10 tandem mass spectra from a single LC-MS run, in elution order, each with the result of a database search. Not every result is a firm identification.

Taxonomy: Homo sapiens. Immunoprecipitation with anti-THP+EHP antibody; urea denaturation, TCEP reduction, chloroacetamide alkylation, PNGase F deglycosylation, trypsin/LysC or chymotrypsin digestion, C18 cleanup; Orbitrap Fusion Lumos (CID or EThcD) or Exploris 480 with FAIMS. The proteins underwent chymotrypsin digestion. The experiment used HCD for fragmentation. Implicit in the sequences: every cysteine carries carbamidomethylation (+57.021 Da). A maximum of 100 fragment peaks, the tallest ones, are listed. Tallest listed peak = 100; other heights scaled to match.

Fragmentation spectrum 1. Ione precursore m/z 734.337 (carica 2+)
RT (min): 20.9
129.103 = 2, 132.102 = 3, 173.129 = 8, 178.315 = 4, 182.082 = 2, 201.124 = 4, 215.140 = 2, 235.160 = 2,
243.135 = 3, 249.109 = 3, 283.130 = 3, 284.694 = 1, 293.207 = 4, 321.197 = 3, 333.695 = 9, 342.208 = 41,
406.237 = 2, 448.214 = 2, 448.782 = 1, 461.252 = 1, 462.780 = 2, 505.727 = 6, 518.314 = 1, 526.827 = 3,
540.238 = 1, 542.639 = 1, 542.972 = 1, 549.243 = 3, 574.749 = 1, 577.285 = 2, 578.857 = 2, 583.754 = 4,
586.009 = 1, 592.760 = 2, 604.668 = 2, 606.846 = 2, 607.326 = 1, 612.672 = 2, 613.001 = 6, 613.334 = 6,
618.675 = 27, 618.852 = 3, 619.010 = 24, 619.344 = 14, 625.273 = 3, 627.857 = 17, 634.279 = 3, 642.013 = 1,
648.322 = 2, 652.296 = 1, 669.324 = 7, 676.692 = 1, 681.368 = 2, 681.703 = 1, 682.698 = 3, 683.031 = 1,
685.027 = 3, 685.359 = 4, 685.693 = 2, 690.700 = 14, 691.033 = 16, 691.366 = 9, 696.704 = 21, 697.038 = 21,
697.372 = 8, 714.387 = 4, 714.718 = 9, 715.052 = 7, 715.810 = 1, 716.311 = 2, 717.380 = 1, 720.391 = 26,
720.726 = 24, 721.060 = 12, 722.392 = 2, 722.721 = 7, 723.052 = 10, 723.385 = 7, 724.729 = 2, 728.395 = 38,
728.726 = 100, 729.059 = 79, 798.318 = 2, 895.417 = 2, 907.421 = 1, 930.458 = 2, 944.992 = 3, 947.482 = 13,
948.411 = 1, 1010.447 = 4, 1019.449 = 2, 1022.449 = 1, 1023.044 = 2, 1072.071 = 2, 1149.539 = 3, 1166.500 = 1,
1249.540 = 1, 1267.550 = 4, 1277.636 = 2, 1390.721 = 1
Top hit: TVSGTDCVAKEATE
Probability correct: 60%
Other candidates: something else [40%]
Interpreted peaks: 173.129 is a_2, 201.124 is b_2, 249.109 is y_2, 577.285 is y_5, 625.273 is y_12-H2O^2+, 634.279 is y_12^2+, 648.322 is y_6, 652.296 is b_13-NH3^2+, 907.421 is y_8, 1022.449 is y_9, 1249.540 is y_12-H2O, 1267.550 is y_12

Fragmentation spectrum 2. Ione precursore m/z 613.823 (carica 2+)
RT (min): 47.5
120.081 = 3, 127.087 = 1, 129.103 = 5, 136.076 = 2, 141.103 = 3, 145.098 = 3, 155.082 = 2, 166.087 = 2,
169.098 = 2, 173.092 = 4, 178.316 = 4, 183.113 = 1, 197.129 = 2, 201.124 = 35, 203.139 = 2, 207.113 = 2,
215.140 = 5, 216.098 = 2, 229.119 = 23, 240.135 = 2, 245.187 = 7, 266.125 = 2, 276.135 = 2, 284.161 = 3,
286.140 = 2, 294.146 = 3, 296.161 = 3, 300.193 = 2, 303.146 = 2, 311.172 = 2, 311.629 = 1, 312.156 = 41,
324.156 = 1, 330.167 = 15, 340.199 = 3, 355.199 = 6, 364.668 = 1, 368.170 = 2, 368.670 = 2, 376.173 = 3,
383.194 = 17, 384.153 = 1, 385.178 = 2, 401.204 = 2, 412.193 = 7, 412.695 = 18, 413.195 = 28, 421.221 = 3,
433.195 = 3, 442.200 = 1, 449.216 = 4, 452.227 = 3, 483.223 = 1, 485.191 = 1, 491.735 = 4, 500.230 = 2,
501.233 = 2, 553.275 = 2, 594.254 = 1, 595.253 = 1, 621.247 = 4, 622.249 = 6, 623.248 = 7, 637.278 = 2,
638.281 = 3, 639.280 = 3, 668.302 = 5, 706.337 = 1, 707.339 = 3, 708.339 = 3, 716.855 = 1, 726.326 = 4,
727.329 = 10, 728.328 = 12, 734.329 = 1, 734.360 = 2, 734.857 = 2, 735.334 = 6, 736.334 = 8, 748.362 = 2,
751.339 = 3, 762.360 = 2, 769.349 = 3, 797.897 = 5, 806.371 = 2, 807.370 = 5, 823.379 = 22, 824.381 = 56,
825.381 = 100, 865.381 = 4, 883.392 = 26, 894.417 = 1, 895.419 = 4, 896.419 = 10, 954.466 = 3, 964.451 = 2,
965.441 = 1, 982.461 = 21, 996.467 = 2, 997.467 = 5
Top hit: HQSVTDTNVIL
Probability correct: 90%
Interpreted peaks: 245.187 is y_2, 266.125 is b_2, 376.173 is b_7-H2O^2+, 385.178 is b_7^2+, 433.195 is b_8-H2O^2+, 442.200 is b_8^2+, 452.227 is b_4, 483.223 is b_9-NH3^2+, 491.735 is b_9^2+, 553.275 is b_5, 668.302 is b_6, 751.339 is b_7-H2O, 769.349 is b_7, 865.381 is b_8-H2O, 883.392 is b_8, 954.466 is a_9, 964.451 is b_9-H2O, 965.441 is b_9-NH3, 982.461 is b_9

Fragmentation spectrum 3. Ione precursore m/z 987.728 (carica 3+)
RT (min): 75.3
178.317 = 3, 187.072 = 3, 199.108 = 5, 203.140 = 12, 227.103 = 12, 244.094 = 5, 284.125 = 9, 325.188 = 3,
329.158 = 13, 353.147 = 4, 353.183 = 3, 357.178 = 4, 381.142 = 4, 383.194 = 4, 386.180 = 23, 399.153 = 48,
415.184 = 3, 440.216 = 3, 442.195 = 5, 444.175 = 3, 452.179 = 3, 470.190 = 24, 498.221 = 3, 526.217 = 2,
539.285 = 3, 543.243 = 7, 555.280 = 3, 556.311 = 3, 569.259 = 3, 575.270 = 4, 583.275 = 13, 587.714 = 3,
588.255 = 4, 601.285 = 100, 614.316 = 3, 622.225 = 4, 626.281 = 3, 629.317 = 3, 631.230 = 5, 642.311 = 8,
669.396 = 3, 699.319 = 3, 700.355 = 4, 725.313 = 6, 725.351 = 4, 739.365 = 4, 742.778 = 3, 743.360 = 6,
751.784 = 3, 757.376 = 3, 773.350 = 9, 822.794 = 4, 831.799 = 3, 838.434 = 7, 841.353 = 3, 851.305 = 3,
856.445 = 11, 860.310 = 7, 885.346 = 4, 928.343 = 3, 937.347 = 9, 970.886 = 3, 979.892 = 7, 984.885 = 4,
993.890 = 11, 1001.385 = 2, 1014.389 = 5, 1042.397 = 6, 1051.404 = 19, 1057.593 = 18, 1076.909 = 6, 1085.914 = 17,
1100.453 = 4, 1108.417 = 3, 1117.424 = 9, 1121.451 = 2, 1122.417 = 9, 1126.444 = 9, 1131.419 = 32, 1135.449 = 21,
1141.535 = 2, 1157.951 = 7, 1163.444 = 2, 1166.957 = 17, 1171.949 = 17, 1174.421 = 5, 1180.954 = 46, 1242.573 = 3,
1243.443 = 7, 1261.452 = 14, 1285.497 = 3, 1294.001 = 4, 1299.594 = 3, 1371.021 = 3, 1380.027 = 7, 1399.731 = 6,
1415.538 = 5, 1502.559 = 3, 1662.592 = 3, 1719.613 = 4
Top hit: RGDGW(ox)HCECSPGSCGPGLDCVPEGDAL
Probability correct: 85%
Other candidates: RGDGWH(ox)CECSPGSCGPGLDCVPEGDAL [5%]
The site of the modification is ambiguous.
Interpreted peaks, assuming the first: 187.072 is internal EG, 199.108 is internal PE-CO, 203.140 is y_2, 227.103 is internal PE, 244.094 is internal GDA, 284.125 is internal PEG, 325.188 is internal GPGL, 329.158 is b_3, 357.178 is y_4-H2O, 383.194 is internal PGLD, 386.180 is b_4, 399.153 is internal PEGD, 470.190 is internal PEGDA, 583.275 is y_6-H2O, 587.714 is b_9^2+, 588.255 is b_5, 601.285 is y_6, 622.225 is b_10-H2O^2+, 631.230 is b_10^2+, 700.355 is y_7, 725.313 is b_6, 742.778 is b_13-H2O^2+, 751.784 is b_13^2+, 822.794 is b_14-H2O^2+, 831.799 is b_14^2+, 851.305 is b_15-H2O^2+, 860.310 is b_15^2+, 885.346 is b_7, 928.343 is b_17-H2O^2+, 937.347 is b_17^2+, 984.885 is b_18-H2O^2+, 993.890 is b_18^2+, 1014.389 is b_8, 1042.397 is b_19-H2O^2+, 1051.404 is b_19^2+, 1122.417 is b_20-H2O^2+, 1131.419 is b_20^2+, 1171.949 is b_21-H2O^2+, 1174.421 is b_9, 1180.954 is b_21^2+, 1242.573 is y_12, 1243.443 is b_10-H2O, 1261.452 is b_10, 1285.497 is b_23-NH3^2+, 1294.001 is b_23^2+, 1299.594 is y_13, 1371.021 is b_25-H2O^2+, 1380.027 is b_25^2+, 1415.538 is b_12, 1502.559 is b_13, 1662.592 is b_14, 1719.613 is b_15

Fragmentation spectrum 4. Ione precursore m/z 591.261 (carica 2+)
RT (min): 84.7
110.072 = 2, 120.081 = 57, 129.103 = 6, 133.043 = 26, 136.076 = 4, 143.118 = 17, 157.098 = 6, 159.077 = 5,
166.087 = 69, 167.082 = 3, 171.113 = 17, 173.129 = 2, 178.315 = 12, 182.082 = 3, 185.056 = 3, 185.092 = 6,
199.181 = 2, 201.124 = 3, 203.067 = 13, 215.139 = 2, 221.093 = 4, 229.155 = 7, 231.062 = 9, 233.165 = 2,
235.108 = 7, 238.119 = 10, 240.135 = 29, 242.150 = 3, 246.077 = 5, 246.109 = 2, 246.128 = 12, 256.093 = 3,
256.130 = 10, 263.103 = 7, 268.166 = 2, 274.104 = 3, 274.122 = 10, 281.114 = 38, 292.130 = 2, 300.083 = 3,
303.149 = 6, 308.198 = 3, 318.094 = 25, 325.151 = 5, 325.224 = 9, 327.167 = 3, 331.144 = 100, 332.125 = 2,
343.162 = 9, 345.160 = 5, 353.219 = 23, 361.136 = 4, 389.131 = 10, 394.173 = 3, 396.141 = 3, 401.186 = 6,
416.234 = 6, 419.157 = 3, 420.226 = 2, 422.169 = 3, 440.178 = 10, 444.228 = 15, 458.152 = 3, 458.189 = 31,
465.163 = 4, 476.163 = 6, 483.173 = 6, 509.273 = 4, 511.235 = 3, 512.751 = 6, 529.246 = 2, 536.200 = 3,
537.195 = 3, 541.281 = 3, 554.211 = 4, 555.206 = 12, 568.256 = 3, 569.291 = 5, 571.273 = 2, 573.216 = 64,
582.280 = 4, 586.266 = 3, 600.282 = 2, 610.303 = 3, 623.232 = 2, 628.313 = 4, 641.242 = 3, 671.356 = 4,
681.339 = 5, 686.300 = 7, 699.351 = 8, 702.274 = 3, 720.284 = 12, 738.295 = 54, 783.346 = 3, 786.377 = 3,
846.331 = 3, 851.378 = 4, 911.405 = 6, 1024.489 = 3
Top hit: AVCLPSASDDF
Probability correct: 99%
Interpreted peaks: 120.081 is imm. F, 133.043 is imm. C(cam), 143.118 is a_2, 157.098 is internal PS-CO, 159.077 is internal SA, 166.087 is y_1, 167.082 is internal PS-H2O, 171.113 is b_2, 185.056 is internal SD-H2O, 185.092 is internal PS, 203.067 is internal SD, 231.062 is internal DD, 238.119 is internal PSA-H2O, 246.109 is internal SAS, 246.128 is internal CL-CO, 256.093 is internal ASD-H2O, 256.130 is internal PSA, 263.103 is y_2-H2O, 274.104 is internal ASD, 274.122 is internal CL, 281.114 is y_2, 300.083 is internal SDD-H2O, 303.149 is a_3, 318.094 is internal SDD, 331.144 is b_3, 343.162 is internal PSAS, 361.136 is internal SASD, 389.131 is internal ASDD, 396.141 is y_3, 416.234 is a_4, 444.228 is b_4, 458.189 is internal PSASD, 465.163 is y_4-H2O, 483.173 is y_4, 536.200 is y_5-H2O, 541.281 is b_5, 554.211 is y_5, 573.216 is internal PSASDD, 610.303 is b_6-H2O, 623.232 is y_6-H2O, 628.313 is b_6, 641.242 is y_6, 671.356 is a_7, 681.339 is b_7-H2O, 699.351 is b_7, 720.284 is y_7-H2O, 738.295 is y_7, 786.377 is b_8, 851.378 is y_8

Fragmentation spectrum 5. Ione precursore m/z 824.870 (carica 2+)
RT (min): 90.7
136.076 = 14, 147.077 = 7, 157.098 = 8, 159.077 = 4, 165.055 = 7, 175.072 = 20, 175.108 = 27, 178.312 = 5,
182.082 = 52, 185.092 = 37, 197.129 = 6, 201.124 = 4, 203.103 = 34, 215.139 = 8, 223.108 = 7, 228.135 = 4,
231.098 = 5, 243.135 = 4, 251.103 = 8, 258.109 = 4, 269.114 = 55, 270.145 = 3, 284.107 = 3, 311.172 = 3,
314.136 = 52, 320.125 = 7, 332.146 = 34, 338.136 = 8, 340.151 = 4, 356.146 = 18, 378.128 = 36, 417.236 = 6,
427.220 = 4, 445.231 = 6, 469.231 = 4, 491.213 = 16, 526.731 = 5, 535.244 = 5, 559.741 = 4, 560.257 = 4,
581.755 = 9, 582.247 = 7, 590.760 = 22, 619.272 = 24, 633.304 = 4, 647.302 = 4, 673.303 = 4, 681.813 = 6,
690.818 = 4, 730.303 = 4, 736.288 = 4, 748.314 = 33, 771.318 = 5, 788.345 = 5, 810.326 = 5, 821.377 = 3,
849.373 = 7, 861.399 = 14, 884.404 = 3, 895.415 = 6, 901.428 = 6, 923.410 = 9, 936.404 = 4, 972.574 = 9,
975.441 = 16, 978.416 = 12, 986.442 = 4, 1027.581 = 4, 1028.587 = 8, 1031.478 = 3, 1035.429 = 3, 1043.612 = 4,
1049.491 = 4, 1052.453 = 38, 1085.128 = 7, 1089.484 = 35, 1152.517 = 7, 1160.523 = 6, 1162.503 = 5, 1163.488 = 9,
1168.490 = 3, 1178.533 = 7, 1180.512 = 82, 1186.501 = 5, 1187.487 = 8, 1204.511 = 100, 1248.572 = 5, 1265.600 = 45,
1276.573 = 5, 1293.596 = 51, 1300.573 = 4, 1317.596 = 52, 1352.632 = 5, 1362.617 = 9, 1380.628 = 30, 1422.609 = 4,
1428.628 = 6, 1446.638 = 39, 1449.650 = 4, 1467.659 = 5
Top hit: TTEIDNNIEQISSY, carrying a sodium ion in place of a proton (+21.982 Da) at an undetermined site
Probability correct: 90%
Interpreted peaks: 136.076 is imm. Y, 147.077 is internal SS-CO, 175.072 is internal SS, 175.108 is a_2, 182.082 is y_1, 185.092 is b_2-H2O, 201.124 is internal IS, 203.103 is b_2, 215.139 is internal EI-CO, 228.135 is internal NI, 231.098 is internal TE, 243.135 is internal EI, 251.103 is y_2-H2O, 269.114 is y_2, 314.136 is b_3-H2O, 332.146 is b_3, 338.136 is y_3-H2O, 356.146 is y_3, 417.236 is a_4, 427.220 is b_4-H2O, 445.231 is b_4, 469.231 is y_4, 560.257 is b_5, 730.303 is y_6-H2O, 748.314 is y_6, 771.318 is b_7-NH3, 788.345 is b_7, 861.399 is y_7, 884.404 is b_8-NH3, 901.428 is b_8, 975.441 is y_8, 1035.429 is b_9-NH3, 1052.453 is b_9, 1089.484 is y_9, 1152.517 is a_10, 1162.503 is b_10-H2O, 1163.488 is b_10-NH3, 1180.512 is b_10, 1186.501 is y_10-H2O, 1187.487 is y_10-NH3, 1204.511 is y_10, 1265.600 is a_11, 1276.573 is b_11-NH3, 1293.596 is b_11, 1300.573 is y_11-NH3, 1317.596 is y_11, 1352.632 is a_12, 1362.617 is b_12-H2O, 1380.628 is b_12, 1428.628 is y_12-H2O, 1446.638 is y_12, 1449.650 is b_13-H2O, 1467.659 is b_13

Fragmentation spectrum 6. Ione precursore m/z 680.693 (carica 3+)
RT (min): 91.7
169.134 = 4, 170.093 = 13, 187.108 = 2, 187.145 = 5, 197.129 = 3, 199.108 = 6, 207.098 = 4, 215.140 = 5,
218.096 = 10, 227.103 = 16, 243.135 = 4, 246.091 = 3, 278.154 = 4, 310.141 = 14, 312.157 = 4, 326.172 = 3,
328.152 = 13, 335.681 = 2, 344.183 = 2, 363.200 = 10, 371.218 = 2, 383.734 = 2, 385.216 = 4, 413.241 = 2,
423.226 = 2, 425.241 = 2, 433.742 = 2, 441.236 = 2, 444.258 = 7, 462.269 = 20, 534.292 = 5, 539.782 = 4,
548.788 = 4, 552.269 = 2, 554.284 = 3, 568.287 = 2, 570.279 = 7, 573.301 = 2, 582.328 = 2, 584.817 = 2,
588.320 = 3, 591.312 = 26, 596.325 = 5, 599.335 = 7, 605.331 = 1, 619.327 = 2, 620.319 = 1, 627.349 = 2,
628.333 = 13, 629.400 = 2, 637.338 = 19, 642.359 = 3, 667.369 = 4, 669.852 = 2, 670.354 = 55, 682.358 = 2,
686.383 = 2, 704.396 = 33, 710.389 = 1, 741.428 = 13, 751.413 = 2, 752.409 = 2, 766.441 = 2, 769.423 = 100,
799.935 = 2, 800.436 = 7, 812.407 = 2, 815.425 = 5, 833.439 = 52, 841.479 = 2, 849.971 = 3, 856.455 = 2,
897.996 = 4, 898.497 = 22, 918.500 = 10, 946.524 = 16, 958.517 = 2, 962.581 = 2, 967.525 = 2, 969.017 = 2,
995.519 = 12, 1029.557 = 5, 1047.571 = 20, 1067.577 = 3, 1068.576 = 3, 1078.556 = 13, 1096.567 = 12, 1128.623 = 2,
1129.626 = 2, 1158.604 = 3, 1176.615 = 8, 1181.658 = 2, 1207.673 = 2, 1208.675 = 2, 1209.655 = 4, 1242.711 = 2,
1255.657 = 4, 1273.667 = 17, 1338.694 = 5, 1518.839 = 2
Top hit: NMPVDLELVAKQNPNVKM
Probability correct: 90%
Interpreted peaks: 218.096 is a_2, 246.091 is b_2, 278.154 is y_2, 588.320 is y_5, 799.935 is y_14^2+, 897.996 is y_16^2+, 958.517 is y_8, 1029.557 is y_9, 1128.623 is y_10, 1129.626 is y_10 iso1

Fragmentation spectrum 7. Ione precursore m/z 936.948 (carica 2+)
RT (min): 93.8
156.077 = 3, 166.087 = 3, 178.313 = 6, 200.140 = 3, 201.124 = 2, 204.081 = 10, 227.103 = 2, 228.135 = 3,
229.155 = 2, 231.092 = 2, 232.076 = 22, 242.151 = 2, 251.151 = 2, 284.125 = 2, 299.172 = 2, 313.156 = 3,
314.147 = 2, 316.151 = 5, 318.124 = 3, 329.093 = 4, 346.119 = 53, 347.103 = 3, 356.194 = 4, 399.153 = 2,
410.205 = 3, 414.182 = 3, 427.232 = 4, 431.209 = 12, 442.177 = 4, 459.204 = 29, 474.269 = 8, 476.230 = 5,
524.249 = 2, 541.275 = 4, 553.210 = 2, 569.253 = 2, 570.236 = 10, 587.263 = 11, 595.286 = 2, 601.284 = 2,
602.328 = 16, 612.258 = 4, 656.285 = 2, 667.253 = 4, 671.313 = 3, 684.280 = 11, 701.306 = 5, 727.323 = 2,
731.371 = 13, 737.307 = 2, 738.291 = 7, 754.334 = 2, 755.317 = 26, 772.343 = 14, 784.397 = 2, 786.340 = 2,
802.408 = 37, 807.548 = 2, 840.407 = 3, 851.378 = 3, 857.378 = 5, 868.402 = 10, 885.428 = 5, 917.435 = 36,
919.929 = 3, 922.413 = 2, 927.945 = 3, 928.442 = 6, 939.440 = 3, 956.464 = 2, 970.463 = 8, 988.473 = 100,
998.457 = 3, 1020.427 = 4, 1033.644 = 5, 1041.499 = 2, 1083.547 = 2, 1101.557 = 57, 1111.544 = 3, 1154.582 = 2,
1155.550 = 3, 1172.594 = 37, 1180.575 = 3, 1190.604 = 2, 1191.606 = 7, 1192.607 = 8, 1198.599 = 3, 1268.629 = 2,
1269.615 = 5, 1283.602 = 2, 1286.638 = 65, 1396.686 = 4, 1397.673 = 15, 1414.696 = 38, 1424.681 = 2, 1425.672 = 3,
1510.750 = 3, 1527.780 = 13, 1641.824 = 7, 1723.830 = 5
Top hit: CANLQNAIADAEQRGEL
Probability correct: 99%
Interpreted peaks: 200.140 is internal NL-CO, 204.081 is a_2, 228.135 is internal NL, 232.076 is b_2, 242.151 is internal LQ, 299.172 is internal ANL, 314.147 is internal QNA, 318.124 is a_3, 329.093 is b_3-NH3, 346.119 is b_3, 356.194 is internal NLQ, 427.232 is internal ANLQ, 431.209 is a_4, 442.177 is b_4-NH3, 459.204 is b_4, 474.269 is y_4, 569.253 is b_5-H2O, 570.236 is b_5-NH3, 587.263 is b_5, 602.328 is y_5, 684.280 is b_6-NH3, 701.306 is b_6, 731.371 is y_6, 754.334 is b_7-H2O, 755.317 is b_7-NH3, 772.343 is b_7, 784.397 is y_7-H2O, 802.408 is y_7, 868.402 is b_8-NH3, 885.428 is b_8, 917.435 is y_8, 927.945 is precursor-H2O^2+, 928.442 is precursor-NH3^2+, 939.440 is b_9-NH3, 956.464 is b_9, 970.463 is y_9-H2O, 988.473 is y_9, 1083.547 is y_10-H2O, 1101.557 is y_10, 1154.582 is y_11-H2O, 1172.594 is y_11, 1268.629 is y_12-H2O, 1269.615 is y_12-NH3, 1286.638 is y_12, 1396.686 is y_13-H2O, 1397.673 is y_13-NH3, 1414.696 is y_13, 1510.750 is y_14-NH3, 1527.780 is y_14, 1641.824 is y_15

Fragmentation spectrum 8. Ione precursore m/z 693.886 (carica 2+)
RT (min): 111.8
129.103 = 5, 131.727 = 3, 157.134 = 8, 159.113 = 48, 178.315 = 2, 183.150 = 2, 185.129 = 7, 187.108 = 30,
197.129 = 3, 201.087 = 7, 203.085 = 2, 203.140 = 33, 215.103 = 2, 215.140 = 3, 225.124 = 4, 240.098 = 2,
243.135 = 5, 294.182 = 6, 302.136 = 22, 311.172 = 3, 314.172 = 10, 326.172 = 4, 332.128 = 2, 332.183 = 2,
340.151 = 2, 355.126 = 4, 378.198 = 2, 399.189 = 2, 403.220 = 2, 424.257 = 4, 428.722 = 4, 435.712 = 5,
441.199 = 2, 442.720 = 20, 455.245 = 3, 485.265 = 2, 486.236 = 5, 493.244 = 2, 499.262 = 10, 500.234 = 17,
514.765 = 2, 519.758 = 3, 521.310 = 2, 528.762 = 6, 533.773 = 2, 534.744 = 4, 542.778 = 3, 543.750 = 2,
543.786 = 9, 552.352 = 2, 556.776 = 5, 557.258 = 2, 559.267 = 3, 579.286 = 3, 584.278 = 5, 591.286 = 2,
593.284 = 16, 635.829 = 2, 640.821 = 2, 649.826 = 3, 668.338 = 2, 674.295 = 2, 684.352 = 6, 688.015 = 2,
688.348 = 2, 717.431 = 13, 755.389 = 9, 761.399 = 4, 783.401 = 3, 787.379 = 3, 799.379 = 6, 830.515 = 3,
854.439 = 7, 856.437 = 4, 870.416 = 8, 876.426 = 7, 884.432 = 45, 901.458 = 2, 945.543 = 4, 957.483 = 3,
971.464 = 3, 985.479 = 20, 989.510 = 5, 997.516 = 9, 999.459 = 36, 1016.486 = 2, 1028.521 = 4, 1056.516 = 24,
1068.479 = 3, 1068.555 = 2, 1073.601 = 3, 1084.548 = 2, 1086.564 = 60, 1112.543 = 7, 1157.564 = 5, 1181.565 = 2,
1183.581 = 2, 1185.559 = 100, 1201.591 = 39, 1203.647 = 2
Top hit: ALEQDLPVNIKF
Probability correct: 85%
Other candidates: something else [15%]
Interpreted peaks: 157.134 is a_2, 185.129 is b_2, 294.182 is y_2, 314.172 is b_3, 521.310 is y_4, 557.258 is b_5, 717.431 is y_6, 830.515 is y_7, 945.543 is y_8, 1073.601 is y_9

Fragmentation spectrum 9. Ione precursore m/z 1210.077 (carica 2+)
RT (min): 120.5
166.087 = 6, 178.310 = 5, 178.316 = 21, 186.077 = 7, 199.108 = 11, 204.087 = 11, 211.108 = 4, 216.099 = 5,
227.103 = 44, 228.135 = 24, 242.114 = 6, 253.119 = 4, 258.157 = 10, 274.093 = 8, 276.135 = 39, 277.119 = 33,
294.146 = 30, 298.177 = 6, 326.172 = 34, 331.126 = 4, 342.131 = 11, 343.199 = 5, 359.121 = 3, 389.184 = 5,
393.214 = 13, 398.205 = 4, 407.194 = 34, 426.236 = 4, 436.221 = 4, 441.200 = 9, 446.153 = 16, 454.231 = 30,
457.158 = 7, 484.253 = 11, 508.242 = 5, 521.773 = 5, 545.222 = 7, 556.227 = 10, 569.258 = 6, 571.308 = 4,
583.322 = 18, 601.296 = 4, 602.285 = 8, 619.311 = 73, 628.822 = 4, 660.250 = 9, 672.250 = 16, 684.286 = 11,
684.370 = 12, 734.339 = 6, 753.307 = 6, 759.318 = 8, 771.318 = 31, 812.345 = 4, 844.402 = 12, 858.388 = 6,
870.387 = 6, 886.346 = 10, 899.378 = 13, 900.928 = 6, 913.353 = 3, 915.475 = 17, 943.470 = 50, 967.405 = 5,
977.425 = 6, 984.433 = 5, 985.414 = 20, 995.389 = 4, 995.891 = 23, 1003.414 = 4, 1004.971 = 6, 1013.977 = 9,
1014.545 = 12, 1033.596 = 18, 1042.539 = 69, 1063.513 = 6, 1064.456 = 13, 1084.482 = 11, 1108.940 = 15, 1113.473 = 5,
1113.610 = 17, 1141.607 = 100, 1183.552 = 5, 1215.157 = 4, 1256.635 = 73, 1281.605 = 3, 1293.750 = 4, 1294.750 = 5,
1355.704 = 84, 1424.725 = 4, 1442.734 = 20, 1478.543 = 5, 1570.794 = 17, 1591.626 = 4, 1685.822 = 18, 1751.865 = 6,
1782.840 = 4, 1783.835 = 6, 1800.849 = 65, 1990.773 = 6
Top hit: RTPEVTCVVVDVSQDDPEVQF
Probability correct: 99%
Interpreted peaks: 166.087 is y_1, 199.108 is internal TP, 216.099 is internal SQ, 227.103 is internal PE, 228.135 is internal VQ, 258.157 is b_2, 276.135 is y_2-H2O, 277.119 is y_2-NH3, 294.146 is y_2, 326.172 is internal PEV, 331.126 is internal SQD, 342.131 is internal DPE, 359.121 is internal QDD, 393.214 is y_3, 441.200 is internal DPEV, 446.153 is internal SQDD, 454.231 is internal PEVQ, 457.158 is internal DDPE, 484.253 is b_4, 571.308 is b_10^2+, 583.322 is b_5, 601.296 is y_5-H2O, 602.285 is y_5-NH3, 619.311 is y_5, 628.822 is b_11^2+, 684.370 is b_6, 734.339 is y_6, 844.402 is b_7, 900.928 is b_16^2+, 915.475 is a_8, 943.470 is b_8, 977.425 is y_8, 1004.971 is b_18-H2O^2+, 1013.977 is b_18^2+, 1014.545 is a_9, 1042.539 is b_9, 1063.513 is b_19^2+, 1064.456 is y_9, 1113.610 is a_10, 1141.607 is b_10, 1256.635 is b_11, 1355.704 is b_12, 1424.725 is b_13-H2O, 1442.734 is b_13, 1570.794 is b_14, 1685.822 is b_15, 1782.840 is b_16-H2O, 1783.835 is b_16-NH3, 1800.849 is b_16

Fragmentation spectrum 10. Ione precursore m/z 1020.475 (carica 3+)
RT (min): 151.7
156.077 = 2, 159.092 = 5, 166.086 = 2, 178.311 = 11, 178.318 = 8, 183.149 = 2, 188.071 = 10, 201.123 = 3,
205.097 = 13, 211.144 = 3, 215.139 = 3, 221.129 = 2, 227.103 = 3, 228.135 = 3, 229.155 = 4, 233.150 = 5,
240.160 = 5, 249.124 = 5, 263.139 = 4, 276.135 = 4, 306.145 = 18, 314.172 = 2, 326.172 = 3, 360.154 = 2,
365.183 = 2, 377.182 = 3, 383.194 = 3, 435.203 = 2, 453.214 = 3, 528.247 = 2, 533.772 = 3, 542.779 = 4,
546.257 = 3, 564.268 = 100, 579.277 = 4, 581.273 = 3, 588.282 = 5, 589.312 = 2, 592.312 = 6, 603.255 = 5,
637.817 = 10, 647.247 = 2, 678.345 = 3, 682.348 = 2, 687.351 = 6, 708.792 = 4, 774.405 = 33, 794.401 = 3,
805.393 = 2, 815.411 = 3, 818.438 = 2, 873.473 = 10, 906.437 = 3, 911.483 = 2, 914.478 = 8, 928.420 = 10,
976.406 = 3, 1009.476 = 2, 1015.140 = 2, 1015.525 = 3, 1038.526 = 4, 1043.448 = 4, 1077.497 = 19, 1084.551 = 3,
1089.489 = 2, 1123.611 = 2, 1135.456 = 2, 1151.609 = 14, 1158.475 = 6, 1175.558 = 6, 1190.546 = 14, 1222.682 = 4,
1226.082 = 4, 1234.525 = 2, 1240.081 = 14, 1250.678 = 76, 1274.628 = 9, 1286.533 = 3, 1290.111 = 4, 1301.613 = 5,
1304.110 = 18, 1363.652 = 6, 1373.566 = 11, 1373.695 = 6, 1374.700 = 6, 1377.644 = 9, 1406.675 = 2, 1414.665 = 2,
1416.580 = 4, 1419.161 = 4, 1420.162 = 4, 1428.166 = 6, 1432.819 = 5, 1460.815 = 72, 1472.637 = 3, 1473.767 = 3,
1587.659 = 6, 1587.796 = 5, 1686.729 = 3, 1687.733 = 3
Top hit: MISRTPEVTCVVVDVSQDDPEVQFTW + a sodium ion in place of a proton (+21.982 Da) (site open)
Probability correct: 90%
Interpreted peaks: 159.092 is imm. W, 205.097 is y_1, 306.145 is y_2, 314.172 is internal VVD, 326.172 is internal PEV, 377.182 is internal QFT, 435.203 is y_3-H2O, 453.214 is y_3, 579.277 is b_10-H2O^2+, 581.273 is y_4, 588.282 is b_10^2+, 589.312 is b_5, 637.817 is b_11^2+, 678.345 is b_12-H2O^2+, 687.351 is b_12^2+, 794.401 is b_14^2+, 815.411 is b_7, 906.437 is y_7, 914.478 is b_8, 1015.525 is b_9, 1043.448 is y_8, 1077.497 is b_19^2+, 1158.475 is y_9, 1175.558 is b_10, 1190.546 is b_21^2+, 1240.081 is b_22^2+, 1274.628 is b_11, 1286.533 is y_10, 1304.110 is b_23^2+, 1373.566 is y_11, 1373.695 is b_12, 1374.700 is b_12 iso1, 1377.644 is b_24^2+, 1419.161 is b_25-H2O^2+, 1428.166 is b_25^2+, 1472.637 is y_12, 1587.659 is y_13, 1587.796 is b_14, 1686.729 is y_14, 1687.733 is y_14 iso1